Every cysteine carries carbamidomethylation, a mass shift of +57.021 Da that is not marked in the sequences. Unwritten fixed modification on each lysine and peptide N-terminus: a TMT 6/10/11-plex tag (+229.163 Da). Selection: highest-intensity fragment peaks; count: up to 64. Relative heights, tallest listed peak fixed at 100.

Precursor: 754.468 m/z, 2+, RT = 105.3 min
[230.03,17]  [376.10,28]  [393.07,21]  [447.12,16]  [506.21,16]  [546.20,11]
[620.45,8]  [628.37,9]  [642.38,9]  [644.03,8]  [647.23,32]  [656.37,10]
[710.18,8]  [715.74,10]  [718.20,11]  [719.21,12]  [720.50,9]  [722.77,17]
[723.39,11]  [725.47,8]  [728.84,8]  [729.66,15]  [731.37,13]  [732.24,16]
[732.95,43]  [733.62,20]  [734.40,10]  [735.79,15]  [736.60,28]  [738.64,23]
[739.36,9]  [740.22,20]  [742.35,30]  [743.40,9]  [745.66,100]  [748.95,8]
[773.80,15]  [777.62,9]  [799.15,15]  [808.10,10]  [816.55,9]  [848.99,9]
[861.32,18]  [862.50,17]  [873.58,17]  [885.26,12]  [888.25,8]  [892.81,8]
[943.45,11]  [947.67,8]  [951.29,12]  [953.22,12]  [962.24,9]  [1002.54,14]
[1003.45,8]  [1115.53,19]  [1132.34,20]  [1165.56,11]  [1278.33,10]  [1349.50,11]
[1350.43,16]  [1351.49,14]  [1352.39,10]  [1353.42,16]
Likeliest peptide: YINQLTVAK, probability 0.99
Molecular formula: C64[13C]8H120N14[15N]2O18 | Monoisotopic mass: 1506.9176 Da | Share of listed intensity explained: 34% | Bond coverage: 7 of 8 | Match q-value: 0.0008 | Order taken from the database: Q4-L5
Peak annotations: parent-H2O²⁺ = 745.66 | y4 = 647.23 | y5-H2O = 742.35 | y1 = 376.10 | b1 = 393.07 | y8 = 1115.53 | b5 = 861.32 | b2 = 506.21 | y2 = 447.12 | y7 = 1002.54 | y3 = 546.20 | y5-H2O 13C = 743.40 | y7 13C = 1003.45 | y6 = 888.25

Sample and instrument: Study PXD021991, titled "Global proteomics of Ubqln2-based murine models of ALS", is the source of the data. The study's record names Homo sapiens and Mus musculus. The proteins had been digested by trypsin. Method used for fragmentation: CID. Expect fragment mass errors of up to 0.5 m/z.